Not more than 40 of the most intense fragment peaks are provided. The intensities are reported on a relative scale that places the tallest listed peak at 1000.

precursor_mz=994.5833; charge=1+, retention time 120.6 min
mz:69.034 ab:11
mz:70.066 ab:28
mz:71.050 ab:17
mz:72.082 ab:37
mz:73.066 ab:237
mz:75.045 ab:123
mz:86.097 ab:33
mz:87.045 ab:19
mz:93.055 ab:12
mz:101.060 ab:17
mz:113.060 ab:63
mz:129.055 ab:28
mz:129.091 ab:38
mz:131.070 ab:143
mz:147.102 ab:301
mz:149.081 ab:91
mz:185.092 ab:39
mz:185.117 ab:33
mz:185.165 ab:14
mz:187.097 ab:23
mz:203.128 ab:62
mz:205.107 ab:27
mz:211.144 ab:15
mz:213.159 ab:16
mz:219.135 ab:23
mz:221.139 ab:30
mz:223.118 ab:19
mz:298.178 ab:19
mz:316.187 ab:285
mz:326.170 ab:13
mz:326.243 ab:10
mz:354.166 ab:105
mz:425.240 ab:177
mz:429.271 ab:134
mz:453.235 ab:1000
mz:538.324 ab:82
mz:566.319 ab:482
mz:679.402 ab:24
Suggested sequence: (pyro)-QEIVILPSL
Estimated confidence: confident
Chemical formula: C47H79N9O14; Precursor error: +1.4 ppm; Backbone bonds with an ion: 5 of 8; Organism: Homo sapiens; Measured neutral mass: 993.576 Da; Residues the ladder does not order: Q1-I3, S8-L9
Matched peaks: b4 (453.235), b5 (566.319), y3 (316.187), a4 (425.240), y4 (429.271), b3 (354.166), a5 (538.324), int. PS (185.092), imm V (72.082), imm L/I (86.097), imm P (70.066), b6 (679.402), y2 (219.135), y3-H2O (298.178), int. IV (213.159), int. LP (211.144), int. IV-CO (185.165), a3 (326.170), int. IVI (326.243)

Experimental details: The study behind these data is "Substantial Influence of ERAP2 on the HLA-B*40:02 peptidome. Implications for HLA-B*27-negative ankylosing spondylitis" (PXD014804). Organism of origin: Homo sapiens. The sample: strain: HMy2.C1R transfected with HLA-B*40:02; material: B lymphoblastoid cells; extract: HLA class I-bound peptides (W6/32 immunoaffinity, acid elution). Undigested sample; no protease applied. Which instrument and fragmentation? Q Exactive and HCD.